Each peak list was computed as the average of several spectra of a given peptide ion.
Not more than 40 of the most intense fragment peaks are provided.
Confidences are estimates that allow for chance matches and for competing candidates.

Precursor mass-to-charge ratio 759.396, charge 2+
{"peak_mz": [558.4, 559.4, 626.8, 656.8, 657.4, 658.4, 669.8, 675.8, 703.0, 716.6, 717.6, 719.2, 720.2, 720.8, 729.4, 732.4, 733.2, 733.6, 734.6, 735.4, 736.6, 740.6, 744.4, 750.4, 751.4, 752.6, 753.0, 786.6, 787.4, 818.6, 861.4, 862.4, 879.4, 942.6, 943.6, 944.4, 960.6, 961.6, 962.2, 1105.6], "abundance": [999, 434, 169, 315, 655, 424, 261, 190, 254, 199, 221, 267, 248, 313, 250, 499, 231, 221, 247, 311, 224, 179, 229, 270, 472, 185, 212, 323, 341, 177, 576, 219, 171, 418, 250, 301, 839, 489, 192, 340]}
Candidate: DVVVYGVEVPGAEGK (very likely, 90%)
Modifications: none; Elemental formula: C68H108N16O23; Calculated monoisotopic mass: 1516.7773 Da; Intensity explained: 48%; Bonds covered: 5 of 14
Explained peaks: 558.4 -> y6, 657.4 -> y7, 786.6 -> y8, 942.6 -> y10, 1105.6 -> y11, 732.4 -> b7, 861.4 -> b8, 960.6 -> b9, 750.4 -> prec-H2O 2+, 559.4 -> y6 iso1, 862.4 -> b8 iso1, 943.6 -> y10 iso1, 961.6 -> b9 iso1

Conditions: Sample origin: Danio rerio. Fragment ions were generated by CID. Fragment tolerance: 0.5 m/z.